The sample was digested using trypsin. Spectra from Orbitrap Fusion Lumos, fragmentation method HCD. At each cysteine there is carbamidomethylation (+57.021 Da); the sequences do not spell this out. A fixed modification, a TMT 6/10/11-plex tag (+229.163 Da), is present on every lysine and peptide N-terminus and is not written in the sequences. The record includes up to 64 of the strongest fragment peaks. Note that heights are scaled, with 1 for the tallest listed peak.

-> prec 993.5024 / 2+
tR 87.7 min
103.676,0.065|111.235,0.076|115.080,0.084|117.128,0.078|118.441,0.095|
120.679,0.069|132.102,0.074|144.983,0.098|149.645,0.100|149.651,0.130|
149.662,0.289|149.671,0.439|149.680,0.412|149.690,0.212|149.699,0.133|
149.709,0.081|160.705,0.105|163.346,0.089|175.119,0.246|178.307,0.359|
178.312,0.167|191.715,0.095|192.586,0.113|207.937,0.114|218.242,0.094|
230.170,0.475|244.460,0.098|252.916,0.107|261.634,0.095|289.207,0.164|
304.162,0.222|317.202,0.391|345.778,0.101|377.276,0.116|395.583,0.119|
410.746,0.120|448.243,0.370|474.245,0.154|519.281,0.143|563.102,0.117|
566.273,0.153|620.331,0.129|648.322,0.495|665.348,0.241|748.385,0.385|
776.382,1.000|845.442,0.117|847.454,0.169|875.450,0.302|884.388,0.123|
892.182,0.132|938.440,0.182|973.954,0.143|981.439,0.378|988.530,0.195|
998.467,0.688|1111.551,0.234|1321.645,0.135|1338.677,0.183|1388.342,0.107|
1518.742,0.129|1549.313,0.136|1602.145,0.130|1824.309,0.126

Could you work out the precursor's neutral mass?
1984.990 Da = 2 × (m/z − 1.00728).

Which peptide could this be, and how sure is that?
  SMAEQVLPPGWQEER	confident

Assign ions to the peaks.
175.119 y1 | 230.170 tag ion | 289.207 a1 | 304.162 y2 | 317.202 b1 | 448.243 b2 | 519.281 b3 | 566.273 PPGWQ internal | 620.331 a4 | 648.322 b4 | 748.385 a5 | 776.382 b5 | 847.454 a6 | 875.450 b6 | 884.388 y7-NH3 | 981.439 y8-NH3 | 988.530 b7 | 998.467 y8 | 1111.551 y9 | 1321.645 y11-NH3 | 1338.677 y11

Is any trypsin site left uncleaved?
No.

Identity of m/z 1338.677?
m/z 1338.677 represents y11, namely the last 11 residues (QVLPPGWQEER), charge 1+.

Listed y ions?
y1, y2, y8, y9 and y11.

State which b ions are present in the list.
b1, b2, b3, b4, b5, b6 and b7.